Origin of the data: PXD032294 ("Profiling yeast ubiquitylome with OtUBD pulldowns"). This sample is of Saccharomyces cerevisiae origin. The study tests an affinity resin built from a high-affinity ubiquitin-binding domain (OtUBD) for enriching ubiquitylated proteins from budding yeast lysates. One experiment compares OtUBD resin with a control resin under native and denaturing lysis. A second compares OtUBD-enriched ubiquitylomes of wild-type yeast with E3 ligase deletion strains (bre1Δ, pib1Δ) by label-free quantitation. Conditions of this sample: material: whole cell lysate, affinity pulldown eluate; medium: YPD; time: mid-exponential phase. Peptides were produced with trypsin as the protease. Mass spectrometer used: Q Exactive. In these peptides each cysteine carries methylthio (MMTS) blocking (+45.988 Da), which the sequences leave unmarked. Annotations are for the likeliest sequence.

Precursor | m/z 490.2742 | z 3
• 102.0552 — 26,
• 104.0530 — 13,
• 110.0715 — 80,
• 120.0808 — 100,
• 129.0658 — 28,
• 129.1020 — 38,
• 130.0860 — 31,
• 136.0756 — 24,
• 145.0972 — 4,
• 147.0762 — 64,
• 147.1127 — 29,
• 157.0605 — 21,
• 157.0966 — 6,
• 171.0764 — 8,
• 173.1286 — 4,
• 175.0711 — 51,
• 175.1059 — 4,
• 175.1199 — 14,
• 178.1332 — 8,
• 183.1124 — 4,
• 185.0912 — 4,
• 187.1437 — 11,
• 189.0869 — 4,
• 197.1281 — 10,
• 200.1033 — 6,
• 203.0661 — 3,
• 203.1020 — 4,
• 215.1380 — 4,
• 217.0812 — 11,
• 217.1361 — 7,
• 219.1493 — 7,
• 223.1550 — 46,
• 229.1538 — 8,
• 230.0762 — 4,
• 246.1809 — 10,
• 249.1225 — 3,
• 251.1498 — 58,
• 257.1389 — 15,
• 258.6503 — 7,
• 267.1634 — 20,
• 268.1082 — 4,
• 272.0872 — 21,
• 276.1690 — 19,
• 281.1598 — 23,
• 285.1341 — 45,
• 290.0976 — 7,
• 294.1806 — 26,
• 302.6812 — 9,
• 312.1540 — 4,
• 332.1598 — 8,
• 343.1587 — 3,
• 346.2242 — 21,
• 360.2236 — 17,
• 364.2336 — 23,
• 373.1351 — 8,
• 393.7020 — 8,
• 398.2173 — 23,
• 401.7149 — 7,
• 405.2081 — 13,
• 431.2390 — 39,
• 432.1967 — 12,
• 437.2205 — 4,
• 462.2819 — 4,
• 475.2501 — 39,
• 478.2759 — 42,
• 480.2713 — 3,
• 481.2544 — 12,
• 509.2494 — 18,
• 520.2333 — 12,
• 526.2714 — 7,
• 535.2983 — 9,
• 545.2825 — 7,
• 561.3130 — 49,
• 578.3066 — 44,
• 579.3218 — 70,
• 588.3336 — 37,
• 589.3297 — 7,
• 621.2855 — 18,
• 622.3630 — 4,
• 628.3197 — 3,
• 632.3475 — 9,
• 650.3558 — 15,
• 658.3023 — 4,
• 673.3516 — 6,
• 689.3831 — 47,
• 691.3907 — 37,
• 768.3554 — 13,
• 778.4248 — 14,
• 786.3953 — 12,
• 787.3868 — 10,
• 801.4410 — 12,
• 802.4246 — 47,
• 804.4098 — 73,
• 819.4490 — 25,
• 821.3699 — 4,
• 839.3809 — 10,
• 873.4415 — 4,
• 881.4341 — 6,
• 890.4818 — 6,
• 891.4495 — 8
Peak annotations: 110.0715 [imm H]; 120.0808 [imm F]; 129.1020 [y1-H2O+]; 130.0860 [y1-NH3+]; 147.1127 [y1+]; 200.1033 [internal AQ]; 223.1550 [a2+]; 251.1498 [b2+]; 257.1389 [internal FH-CO]; 276.1690 [y2-H2O+]; 281.1598 [b5-H2O++]; 285.1341 [internal FH]; 294.1806 [y2+]; 346.2242 [b3-H2O+]; 364.2336 [b3+]; 398.2173 [internal IFH]; 401.7149 [y6-NH3++]; 431.2390 [y3+]; 478.2759 [b4+]; 545.2825 [internal IFHF]; 561.3130 [b5-H2O+]; 578.3066 [y4+]; 579.3218 [b5+]; 622.3630 [a6+]; 632.3475 [b6-H2O+]; 650.3558 [b6+]; 691.3907 [y5+]; 778.4248 [b7+]; 802.4246 [y6-NH3+]; 819.4490 [y6+]; 890.4818 [y7+]
Proposed peptides:
1. HILNTAQIFHFK (99%)
Modified residues: none; Elemental formula: C70H105N19O16; Theoretical neutral mass: 1467.7987 Da; Explained intensity: 53%; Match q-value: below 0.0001; Protein's organism: Saccharomyces cerevisiae; Measured neutral mass: 1467.801 Da